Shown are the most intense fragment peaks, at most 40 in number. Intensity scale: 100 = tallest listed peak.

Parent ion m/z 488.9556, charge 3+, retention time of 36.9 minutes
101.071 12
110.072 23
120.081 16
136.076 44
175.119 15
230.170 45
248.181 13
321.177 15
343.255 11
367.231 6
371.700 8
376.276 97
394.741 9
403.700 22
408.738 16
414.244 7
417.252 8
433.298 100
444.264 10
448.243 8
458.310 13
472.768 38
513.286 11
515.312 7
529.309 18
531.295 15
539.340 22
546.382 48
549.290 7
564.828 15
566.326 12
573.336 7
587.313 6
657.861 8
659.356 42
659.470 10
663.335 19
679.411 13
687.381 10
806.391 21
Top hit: [TMT6plex]-DVSQM[Oxidation]LLGK[TMT6plex], high, 99%
Intensity explained: 50%
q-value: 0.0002
Observed mass: 1463.845 Da
Residues the ladder does not order: D1-V2
Fragment matches: 101.071 is Imm-Q; 230.170 is tag ion; 376.276 is y1; 433.298 is y2; 444.264 is b2; 513.286 is b3-H2O; 531.295 is b3; 546.382 is y3; 659.356 is b4; 659.470 is y4; 806.391 is b5
Further peaks fit a co-eluting peptide: [TMT6plex]-SMTNINDGLLR, charge 3, m/z 488.27; its peaks: 175.119 is y1; 448.243 is b2; 458.310 is y4; 549.290 is b3; 573.336 is y5; 663.335 is b4; 687.381 is y6

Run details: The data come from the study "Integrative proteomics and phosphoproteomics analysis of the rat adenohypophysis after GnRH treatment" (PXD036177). The sample comes from Rattus norvegicus. Recorded for this sample: material: adenohypophysis; multiplexed conditions: negative control and GnRH (gonadorelin) treated. The protease used was trypsin. These are HCD spectra acquired on Q Exactive HF.